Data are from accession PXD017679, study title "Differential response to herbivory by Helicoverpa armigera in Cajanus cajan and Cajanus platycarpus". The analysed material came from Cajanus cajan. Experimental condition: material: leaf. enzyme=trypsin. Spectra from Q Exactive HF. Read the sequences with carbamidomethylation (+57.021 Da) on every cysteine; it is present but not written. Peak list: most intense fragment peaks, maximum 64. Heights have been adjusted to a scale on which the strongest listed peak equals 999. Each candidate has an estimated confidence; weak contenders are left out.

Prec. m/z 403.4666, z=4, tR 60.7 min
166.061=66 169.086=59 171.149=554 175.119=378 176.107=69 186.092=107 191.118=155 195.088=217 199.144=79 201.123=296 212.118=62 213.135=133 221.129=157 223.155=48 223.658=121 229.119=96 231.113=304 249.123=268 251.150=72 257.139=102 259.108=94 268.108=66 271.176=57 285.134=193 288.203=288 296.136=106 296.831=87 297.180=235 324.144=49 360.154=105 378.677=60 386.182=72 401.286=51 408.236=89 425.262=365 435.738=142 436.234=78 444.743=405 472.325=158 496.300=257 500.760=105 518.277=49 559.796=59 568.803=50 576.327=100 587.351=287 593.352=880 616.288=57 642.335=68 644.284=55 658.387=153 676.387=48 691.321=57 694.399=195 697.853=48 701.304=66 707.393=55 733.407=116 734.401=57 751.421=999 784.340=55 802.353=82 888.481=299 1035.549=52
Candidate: VVEFTFHGTPAHLR [0.99]
PTMs: none; Chemical formula: C75H111N21O19; Calculated mass: 1609.8365 Da; Share of listed intensity explained: 79%; Bond coverage: 12 of 13; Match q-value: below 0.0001; Source protein: Aconitate hydratase (KK1_012930, A0A151THX2); Neutral mass: 1609.837 Da
Peak identities: 171.149 -> a2, 175.119 -> y1, 195.088 -> internal HG, 199.144 -> b2, 201.123 -> internal VE-CO, 213.135 -> y3^2, 221.129 -> internal FT-CO, 223.155 -> internal HL-CO, 229.119 -> internal VE, 231.113 -> internal FT-H2O, 249.123 -> internal FT, 251.150 -> internal HL, 257.139 -> internal FH-CO, 271.176 -> y2-NH3, 285.134 -> internal FH, 288.203 -> y2, 296.136 -> internal HGT, 296.831 -> y8^3, 297.180 -> y5^2, 386.182 -> internal TFH, 408.236 -> y3-NH3, 425.262 -> y3, 435.738 -> y8-H2O^2, 436.234 -> y8-NH3^2, 444.743 -> y8^2, 496.300 -> y4, 518.277 -> y9^2, 559.796 -> y10-H2O^2, 568.803 -> y10^2, 576.327 -> y5-NH3, 593.352 -> y5, 642.335 -> y11^2, 676.387 -> y6-H2O, 694.399 -> y6, 697.853 -> y12-H2O^2, 733.407 -> y7-H2O, 734.401 -> y7-NH3, 751.421 -> y7, 888.481 -> y8, 1035.549 -> y9